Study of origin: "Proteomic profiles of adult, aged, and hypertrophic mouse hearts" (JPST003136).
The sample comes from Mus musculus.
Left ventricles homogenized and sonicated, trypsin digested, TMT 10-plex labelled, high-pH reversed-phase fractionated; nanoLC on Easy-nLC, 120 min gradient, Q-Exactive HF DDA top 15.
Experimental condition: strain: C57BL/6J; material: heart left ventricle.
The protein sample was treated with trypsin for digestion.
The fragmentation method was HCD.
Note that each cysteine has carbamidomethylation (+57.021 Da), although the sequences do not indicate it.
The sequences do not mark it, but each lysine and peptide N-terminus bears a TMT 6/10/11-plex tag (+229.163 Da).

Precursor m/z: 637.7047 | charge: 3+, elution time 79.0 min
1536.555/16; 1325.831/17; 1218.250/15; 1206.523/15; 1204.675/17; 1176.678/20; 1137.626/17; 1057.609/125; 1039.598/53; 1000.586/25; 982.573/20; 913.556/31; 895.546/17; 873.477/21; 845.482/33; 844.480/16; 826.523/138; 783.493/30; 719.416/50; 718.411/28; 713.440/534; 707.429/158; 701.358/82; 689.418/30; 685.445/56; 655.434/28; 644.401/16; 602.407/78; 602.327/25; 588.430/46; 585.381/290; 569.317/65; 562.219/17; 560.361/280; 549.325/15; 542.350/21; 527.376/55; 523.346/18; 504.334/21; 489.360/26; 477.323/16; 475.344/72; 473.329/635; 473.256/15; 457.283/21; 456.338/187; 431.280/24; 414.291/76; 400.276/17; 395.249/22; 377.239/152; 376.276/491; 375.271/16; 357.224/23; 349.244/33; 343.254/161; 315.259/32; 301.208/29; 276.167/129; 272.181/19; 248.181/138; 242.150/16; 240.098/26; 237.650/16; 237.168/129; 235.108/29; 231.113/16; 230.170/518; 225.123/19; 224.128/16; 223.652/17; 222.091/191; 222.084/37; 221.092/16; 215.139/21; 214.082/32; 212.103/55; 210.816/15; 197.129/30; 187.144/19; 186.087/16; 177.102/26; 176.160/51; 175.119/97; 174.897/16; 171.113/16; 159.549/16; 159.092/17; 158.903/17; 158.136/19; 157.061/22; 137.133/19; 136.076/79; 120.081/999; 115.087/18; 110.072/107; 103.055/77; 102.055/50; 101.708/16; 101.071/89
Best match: IIEQLSSGFFSPK
P(correct): 99%
Molecular formula: C84[13C]8H145N17[15N]2O24 | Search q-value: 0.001 | Observed mass: 1910.092 Da | Specificity: one end was not made by the enzyme
Interpreted peaks: y1 at 376.276, y2 at 473.329, y2++ at 237.168, y3 at 560.361, y4 at 707.429, b1 at 343.254, b2 at 456.338, b3 at 585.381, b4 at 713.440, b5 at 826.523, b6 at 913.556, b7 at 1000.586, b8 at 1057.609, b9 at 1204.675, y3-H2O at 542.350, y4-H2O at 689.418, b6-H2O at 895.546, b7-H2O at 982.573, b8-H2O at 1039.598, a1 at 315.259, a4 at 685.445, a9 at 1176.678, FS internal at 235.108, QL internal at 242.150, immonium Q at 101.071, immonium E at 102.055, immonium F at 120.081, whole tag at 230.170